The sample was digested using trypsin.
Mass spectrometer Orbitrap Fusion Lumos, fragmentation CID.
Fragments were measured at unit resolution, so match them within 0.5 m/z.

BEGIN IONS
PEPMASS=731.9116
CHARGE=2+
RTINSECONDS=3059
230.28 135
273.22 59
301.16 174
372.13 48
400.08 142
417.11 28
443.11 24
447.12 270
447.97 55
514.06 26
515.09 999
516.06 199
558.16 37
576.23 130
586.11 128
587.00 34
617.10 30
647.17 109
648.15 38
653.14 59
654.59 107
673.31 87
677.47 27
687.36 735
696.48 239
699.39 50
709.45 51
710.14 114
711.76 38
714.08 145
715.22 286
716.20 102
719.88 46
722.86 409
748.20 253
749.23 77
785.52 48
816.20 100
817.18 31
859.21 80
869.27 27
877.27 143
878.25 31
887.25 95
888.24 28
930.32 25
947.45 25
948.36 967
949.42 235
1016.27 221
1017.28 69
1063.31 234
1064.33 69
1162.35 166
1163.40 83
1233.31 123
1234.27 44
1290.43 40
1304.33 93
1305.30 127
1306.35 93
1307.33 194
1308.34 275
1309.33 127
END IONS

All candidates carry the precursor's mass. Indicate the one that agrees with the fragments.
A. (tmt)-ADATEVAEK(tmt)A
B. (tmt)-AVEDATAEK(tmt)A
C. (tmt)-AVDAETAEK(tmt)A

Candidate C.

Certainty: 0.99
Marked peaks:
447.12	y2
576.23	y3
647.17	y4
748.20	y5
877.27	y6
948.36	y7
1063.31	y8
1162.35	y9
301.16	b1
400.08	b2
515.09	b3
586.11	b4
715.22	b5
816.20	b6
887.25	b7
1016.27	b8
687.36	b9²⁺
930.32	y7-H2O
869.27	b7-H2O
372.13	a2
722.86	parent-H2O²⁺
447.97	y2 iso1
516.06	b3 iso1
587.00	b4 iso1
648.15	y4 iso1
716.20	b5 iso1
749.23	y5 iso1
817.18	b6 iso1
878.25	y6 iso1
888.24	b7 iso1
949.42	y7 iso1
1017.28	b8 iso1
1064.33	y8 iso1
1163.40	y9 iso1